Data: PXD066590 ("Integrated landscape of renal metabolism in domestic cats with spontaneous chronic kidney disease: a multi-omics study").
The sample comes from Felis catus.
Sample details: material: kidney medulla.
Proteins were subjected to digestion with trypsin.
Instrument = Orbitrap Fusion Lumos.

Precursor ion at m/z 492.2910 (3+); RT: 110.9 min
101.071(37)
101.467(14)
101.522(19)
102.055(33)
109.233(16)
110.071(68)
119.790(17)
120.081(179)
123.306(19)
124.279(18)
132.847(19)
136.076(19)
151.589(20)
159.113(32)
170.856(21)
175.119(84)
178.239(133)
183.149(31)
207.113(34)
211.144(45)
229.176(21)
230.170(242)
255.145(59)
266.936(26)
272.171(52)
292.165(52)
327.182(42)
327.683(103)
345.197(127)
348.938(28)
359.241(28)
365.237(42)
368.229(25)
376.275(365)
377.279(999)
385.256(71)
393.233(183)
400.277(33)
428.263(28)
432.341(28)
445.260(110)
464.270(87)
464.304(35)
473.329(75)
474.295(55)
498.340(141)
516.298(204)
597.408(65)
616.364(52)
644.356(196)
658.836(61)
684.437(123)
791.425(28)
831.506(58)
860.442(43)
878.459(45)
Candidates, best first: {"[TMT6plex]-NTAQFSVLLPR": 0.99}
Calculated mass: 1473.8507 Da | Intensity explained: 38% | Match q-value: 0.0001 | Source protein: S-methyl-5'-thioadenosine phosphorylase (MTAP, A0ABI7Y5Y3) | Residues: 272-282 | Taxon: Felis catus
Peak identities: 101.07 -> Imm-Q; 120.08 -> Imm-F; 175.12 -> y1; 230.17 -> tag ion; 255.15 -> y2-NH3; 272.17 -> y2; 368.23 -> y3-NH3; 385.26 -> y3; 445.26 -> b2; 498.34 -> y4; 516.30 -> b3; 597.41 -> y5; 616.36 -> a4; 644.36 -> b4; 684.44 -> y6; 791.43 -> b5; 831.51 -> y7; 860.44 -> b6-H2O; 878.46 -> b6